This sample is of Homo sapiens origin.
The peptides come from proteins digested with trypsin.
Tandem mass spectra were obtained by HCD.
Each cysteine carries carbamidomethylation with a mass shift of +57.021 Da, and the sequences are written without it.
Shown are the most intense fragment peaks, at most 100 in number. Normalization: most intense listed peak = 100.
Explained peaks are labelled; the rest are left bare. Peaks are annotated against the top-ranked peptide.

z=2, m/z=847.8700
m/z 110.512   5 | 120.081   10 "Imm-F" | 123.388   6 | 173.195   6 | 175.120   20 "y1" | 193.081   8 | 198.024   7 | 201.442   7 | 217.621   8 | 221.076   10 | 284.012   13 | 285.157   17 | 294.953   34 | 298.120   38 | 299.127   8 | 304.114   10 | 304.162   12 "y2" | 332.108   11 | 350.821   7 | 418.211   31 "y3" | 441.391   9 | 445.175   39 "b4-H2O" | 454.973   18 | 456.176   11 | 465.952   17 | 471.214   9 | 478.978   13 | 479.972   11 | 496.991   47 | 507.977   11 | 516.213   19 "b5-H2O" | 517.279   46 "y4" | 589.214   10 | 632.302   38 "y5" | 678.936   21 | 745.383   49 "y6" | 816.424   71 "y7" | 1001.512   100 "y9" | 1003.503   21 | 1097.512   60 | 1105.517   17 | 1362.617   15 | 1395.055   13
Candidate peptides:
#1 Q(deam)FADACGQALDVNER [80%]
#2 QFADACGQALDVNER selected as M+1 [5%]
Deamidation and a 13C precursor both add about 1 Da.
Protein: Dedicator of cytokinesis protein 10 (DOCK10, Q96BY6)
Protein's organism: Homo sapiens